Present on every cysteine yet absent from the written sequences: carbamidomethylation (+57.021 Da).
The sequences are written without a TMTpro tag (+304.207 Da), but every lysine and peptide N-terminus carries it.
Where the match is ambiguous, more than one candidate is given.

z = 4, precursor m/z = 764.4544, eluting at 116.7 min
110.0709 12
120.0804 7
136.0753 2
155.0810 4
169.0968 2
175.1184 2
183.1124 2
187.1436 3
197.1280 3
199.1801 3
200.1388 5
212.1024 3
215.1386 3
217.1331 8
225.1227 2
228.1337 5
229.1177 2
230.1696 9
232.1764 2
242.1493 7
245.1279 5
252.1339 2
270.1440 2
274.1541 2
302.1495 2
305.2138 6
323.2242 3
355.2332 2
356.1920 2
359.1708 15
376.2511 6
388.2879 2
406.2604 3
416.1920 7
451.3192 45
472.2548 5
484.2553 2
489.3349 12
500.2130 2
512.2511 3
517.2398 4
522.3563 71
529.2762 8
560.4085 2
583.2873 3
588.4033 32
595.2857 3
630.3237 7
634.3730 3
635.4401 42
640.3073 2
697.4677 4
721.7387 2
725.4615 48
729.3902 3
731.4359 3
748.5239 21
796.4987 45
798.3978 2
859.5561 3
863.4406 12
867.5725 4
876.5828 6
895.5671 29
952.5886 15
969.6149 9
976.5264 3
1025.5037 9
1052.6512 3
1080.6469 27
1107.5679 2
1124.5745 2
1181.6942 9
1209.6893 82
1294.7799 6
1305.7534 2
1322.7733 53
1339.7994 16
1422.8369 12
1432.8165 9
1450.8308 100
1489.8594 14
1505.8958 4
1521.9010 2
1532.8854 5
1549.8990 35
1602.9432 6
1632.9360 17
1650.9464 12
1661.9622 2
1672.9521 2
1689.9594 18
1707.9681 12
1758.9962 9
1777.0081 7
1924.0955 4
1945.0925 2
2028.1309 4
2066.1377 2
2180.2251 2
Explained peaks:
m/z 451.3192: y1 +K
m/z 522.3563: y2 +A
m/z 635.4401: y3 +I
m/z 748.5239: y4 +L
m/z 876.5828: y5 +Q
m/z 1505.8958: y11
m/z 376.2511: b1 +A
m/z 489.3349: b2 +I
m/z 588.4033: b3 +V
m/z 725.4615: b4 +H
m/z 796.4987: b5 +A
m/z 895.5671: b6 +V
m/z 952.5886: b7 +G
m/z 1080.6469: b8 +Q
m/z 1209.6893: b9 +E
m/z 1322.7733: b10 +L
m/z 1450.8308: b11 +Q
m/z 1549.8990: b12 +V
m/z 1650.9464: b13 +T
m/z 1707.9681: b14 +G
m/z 2066.1377: b17 +PFN
m/z 859.5561: y5-NH3
m/z 1305.7534: b10-NH3
m/z 1432.8165: b11-H2O
m/z 1532.8854: b12-NH3
m/z 1632.9360: b13-H2O
m/z 1689.9594: b14-H2O
m/z 560.4085: a3
m/z 697.4677: a4
m/z 867.5725: a6
m/z 1052.6512: a8
m/z 1181.6942: a9
m/z 1294.7799: a10
m/z 1422.8369: a11
m/z 1521.9010: a12
m/z 155.0810: internal GP
m/z 200.1388: internal QV-CO
m/z 217.1331: internal PF-CO
m/z 228.1337: internal QV
m/z 242.1493: internal LQ
m/z 245.1279: internal PF
m/z 302.1495: internal GPF
m/z 355.2332: internal LQL
m/z 356.1920: internal NLQ
m/z 359.1708: internal PFN
m/z 416.1920: internal GPFN
m/z 472.2548: internal PFNL
m/z 110.0709: Imm-H
m/z 120.0804: Imm-F
m/z 305.2138: tag ion
Call: AIVHAVGQELQVTGPFNLQLIAK
Assignment confidence: 99%
Other contenders: -
Mods: only the fixed ones | Elemental formula: C128[13C]14H234N32[15N]4O37 | Precursor error: -0.1 ppm | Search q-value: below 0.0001 | Observed mass: 3053.788 Da | Order not fixed by the main ion series: P15-N17

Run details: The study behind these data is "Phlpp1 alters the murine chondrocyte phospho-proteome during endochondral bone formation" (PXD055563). The sample material stems from Mus musculus. Recorded for this sample: material: chondrocytes; extract: total protein (unenriched); fraction: 09. Proteolytic enzyme: trypsin. Data acquired on Orbitrap Fusion Lumos.